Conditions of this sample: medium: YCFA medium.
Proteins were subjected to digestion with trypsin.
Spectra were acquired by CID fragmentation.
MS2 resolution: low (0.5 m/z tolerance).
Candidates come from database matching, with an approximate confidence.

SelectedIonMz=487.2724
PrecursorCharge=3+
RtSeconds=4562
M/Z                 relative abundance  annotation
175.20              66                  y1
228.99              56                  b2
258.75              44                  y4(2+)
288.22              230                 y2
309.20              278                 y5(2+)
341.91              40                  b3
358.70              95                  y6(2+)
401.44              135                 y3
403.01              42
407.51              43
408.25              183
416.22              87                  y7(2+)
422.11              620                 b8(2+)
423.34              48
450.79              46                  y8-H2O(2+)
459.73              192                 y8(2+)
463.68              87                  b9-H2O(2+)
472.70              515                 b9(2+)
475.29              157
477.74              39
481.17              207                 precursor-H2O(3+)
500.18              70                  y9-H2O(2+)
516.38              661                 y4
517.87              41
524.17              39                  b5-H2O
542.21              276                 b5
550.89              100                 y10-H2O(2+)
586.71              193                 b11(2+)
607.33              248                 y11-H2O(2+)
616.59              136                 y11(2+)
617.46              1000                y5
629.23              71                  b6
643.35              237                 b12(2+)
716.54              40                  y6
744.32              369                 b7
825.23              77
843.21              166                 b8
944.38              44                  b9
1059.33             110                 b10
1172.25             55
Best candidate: IDLTVSDVTDLLR (prob. 0.99)
Elemental formula: C63H110N16O23; Theoretical neutral mass: 1458.7930 Da; Precursor error: +1.6 ppm; Explained intensity: 90%; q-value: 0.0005; From protein: Aspartate--tRNA ligase (aspS, A0A1M6BWM7); Protein's organism: Butyrivibrio fibrisolvens; Order not fixed by the main ion series: I1-D2, T4-V5